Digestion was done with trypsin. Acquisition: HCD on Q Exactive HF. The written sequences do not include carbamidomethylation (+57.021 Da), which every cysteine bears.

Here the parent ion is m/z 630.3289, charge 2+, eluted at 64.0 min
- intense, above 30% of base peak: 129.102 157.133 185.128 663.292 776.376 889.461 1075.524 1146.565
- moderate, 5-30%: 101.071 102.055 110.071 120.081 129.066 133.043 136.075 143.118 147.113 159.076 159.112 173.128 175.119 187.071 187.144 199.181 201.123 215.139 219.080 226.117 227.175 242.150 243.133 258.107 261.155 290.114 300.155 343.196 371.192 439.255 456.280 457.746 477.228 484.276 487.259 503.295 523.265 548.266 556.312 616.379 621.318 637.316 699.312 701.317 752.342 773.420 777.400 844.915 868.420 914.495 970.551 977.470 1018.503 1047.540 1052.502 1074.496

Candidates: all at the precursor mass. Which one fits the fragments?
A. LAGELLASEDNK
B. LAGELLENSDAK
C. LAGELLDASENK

C fits best. Matched b and y ions per candidate: 12 for A, 11 for B and 14 for C.

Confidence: 0.99
Peak labels: 101.071 (internal AG-28), 102.055 (Imm-E), 129.066 (internal AG), 129.102 (y1-18), 147.113 (y1), 157.133 (a2), 159.076 (internal AS), 185.128 (b2), 187.071 (internal GE), 199.181 (internal LL-28), 215.139 (internal EL-28), 227.175 (internal LL), 242.150 (b3), 243.133 (internal EL), 258.107 (internal AGE), 261.155 (y2), 300.155 (internal GEL), 343.196 (a4), 371.192 (b4), 456.280 (a5), 477.228 (y4), 484.276 (b5), 548.266 (y5), 621.318 (parent-18(2+)), 663.292 (y6), 776.376 (y7), 889.461 (y8), 1018.503 (y9), 1075.524 (y10), 1146.565 (y11)